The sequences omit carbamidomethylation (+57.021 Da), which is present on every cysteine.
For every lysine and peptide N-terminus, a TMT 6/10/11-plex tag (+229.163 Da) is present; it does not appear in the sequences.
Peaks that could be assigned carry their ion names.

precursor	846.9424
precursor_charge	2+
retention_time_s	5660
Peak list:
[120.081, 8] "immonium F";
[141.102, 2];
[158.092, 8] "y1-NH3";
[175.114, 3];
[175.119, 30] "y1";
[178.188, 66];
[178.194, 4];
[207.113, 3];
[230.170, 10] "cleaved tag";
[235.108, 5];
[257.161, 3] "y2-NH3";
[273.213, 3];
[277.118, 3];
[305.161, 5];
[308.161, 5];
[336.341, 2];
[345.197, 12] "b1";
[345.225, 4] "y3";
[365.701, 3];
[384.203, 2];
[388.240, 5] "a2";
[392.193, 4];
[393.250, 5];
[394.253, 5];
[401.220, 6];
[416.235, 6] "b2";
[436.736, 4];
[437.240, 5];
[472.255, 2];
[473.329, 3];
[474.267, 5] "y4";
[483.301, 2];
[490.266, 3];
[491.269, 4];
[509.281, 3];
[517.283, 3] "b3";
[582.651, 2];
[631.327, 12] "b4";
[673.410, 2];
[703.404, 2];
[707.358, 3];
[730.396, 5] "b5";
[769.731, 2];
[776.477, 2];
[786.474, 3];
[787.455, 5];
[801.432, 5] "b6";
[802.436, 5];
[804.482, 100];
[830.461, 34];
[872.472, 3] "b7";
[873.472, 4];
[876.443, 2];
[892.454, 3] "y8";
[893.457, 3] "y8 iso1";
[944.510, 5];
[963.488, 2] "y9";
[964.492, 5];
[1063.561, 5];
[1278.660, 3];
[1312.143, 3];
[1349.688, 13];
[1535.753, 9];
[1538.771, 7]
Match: DATNVAAAFEEAVR
P(correct): 99%
Next best: nothing close
Molecular formula: C70[13C]4H118N19[15N]O25; Theoretical neutral mass: 1691.8682 Da; Explained intensity: 25%; Bonds covered: 10 of 13; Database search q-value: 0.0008; From protein: Ras-related protein Rab-9A (RAB9A, P51151); Residues: 157-170; Observed mass: 1691.870 Da

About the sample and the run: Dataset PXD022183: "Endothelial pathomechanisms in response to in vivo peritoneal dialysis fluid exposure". Sample origin: Homo sapiens. The study examines how exposure to conventional glucose-based peritoneal dialysis fluid changes the proteome of peritoneal vascular endothelium. Omental arterioles were micro-dissected from biopsies of children on peritoneal dialysis and of age-matched controls with normal renal function, then compared by TMT multiplexed proteomics; a parallel in vitro endothelial cell model tested dialysis fluid with and without alanyl-glutamine. Micro-dissected arteriolar rings lysed in urea/thiourea/CHAPS buffer, FASP tryptic digestion, TMT 10-plex labelling, pooled, high-pH reverse-phase offline fractionation, low-pH nano-LC-MS/MS with data-dependent top-15 HCD on Orbitrap. Enzyme used for proteolysis: trypsin. The peptide ions were fragmented by HCD; the mass spectrometer was Q Exactive.